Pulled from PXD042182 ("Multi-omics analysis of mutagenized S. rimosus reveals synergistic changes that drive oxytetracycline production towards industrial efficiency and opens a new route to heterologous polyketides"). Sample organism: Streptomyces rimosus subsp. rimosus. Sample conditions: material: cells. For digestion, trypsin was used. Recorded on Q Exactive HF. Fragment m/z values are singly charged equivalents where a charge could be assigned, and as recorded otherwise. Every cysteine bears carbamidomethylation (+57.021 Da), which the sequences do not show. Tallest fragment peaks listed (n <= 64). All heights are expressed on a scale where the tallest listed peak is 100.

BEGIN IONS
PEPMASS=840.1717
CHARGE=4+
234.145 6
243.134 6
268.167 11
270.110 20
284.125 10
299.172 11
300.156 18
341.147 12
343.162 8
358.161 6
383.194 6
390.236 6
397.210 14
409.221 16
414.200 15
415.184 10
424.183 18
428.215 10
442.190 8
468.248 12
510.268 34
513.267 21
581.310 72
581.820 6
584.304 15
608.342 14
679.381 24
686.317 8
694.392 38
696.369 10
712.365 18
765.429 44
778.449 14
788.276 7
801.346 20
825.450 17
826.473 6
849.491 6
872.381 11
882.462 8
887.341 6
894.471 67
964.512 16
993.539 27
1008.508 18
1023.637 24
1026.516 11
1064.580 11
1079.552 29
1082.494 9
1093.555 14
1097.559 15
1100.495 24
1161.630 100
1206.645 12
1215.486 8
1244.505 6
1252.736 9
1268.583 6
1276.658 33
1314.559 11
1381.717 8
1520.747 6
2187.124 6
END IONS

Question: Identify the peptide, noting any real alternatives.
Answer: AGVDAVAQLGGSAPGDATMLDALDPAVEALATSFR 99%

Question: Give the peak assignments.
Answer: {"268.167": "int(PAV)", "270.110": "int(PGD)", "284.125": "int(DPA)", "299.172": "int(VAQ)", "300.156": "int(LDA)", "341.147": "int(APGD)", "343.162": "b4", "383.194": "int(DPAV)", "397.210": "int(ALDP)", "409.221": "y3", "414.200": "b5", "415.184": "int(DALD)", "468.248": "int(PAVEA)", "510.268": "y4", "513.267": "b6", "581.310": "y5", "584.304": "b7", "694.392": "y6", "712.365": "b8", "765.429": "y7", "825.450": "b9", "882.462": "b10", "894.471": "y8", "993.539": "y9", "1008.508": "b12-H2O", "1026.516": "b12", "1064.580": "y10", "1079.552": "b13-H2O", "1097.559": "b13", "1161.630": "y11", "1276.658": "y12", "1520.747": "b18-H2O"}

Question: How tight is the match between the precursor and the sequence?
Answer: theoretical_mz=840.1712; error=+0.6 ppm.

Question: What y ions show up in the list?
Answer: y3, y4, y5, y6, y7, y8, y9, y10, y11 and y12.